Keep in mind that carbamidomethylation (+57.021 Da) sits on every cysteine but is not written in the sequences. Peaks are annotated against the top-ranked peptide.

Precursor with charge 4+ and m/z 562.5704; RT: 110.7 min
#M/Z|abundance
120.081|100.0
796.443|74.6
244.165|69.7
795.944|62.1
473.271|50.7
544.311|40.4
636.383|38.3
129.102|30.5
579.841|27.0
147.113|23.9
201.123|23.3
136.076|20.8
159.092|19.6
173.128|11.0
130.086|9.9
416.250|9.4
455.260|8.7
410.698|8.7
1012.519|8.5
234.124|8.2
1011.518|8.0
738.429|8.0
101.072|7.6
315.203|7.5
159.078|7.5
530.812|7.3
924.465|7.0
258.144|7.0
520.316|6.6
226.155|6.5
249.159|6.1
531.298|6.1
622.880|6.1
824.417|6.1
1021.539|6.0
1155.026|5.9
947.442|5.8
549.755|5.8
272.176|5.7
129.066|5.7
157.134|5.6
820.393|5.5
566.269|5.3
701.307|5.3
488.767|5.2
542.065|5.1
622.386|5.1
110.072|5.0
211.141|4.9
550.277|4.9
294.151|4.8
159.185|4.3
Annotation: immonium F (120.081); b(15) 2+ 13C (796.443); y(2) (244.165); b(15) 2+ (795.944); y(5) (473.271); y(6) (544.311); b(12) 2+ (636.383); y(1)-H2O (129.102); b(11) 2+ (579.841); y(1) (147.113); y(1)-NH3 (130.086); y(4) (416.250); y(5)-H2O (455.260); b(14) 2+ (738.429); immonium Q (101.072); y(3) (315.203); b(2) (159.078); b(3) (258.144); y(2)-H2O (226.155); int. AG (129.066); immonium H (110.072)
Best candidate: SAVALQHRPVVLFGDLAGTAPK - confident
Modifications: none
Formula: C102H167N29O28
Calculated monoisotopic mass: 2246.2535 Da
Bonds covered: 12 of 21
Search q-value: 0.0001

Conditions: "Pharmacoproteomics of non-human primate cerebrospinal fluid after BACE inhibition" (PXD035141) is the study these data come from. Sampled organism(s): Macaca mulatta. CSF (50 µL) digested with LysC and trypsin by FASP, desalted on C18 STAGE tips. 1 µg peptides on EASY-nLC 1000, 50 cm C18 column, 270 min gradient, Q Exactive, top 10 fragmentation, label-free quantification. Recorded for this sample: material: cerebrospinal fluid. Digest: trypsin. Instrument used: Q Exactive. Fragmentation used: HCD.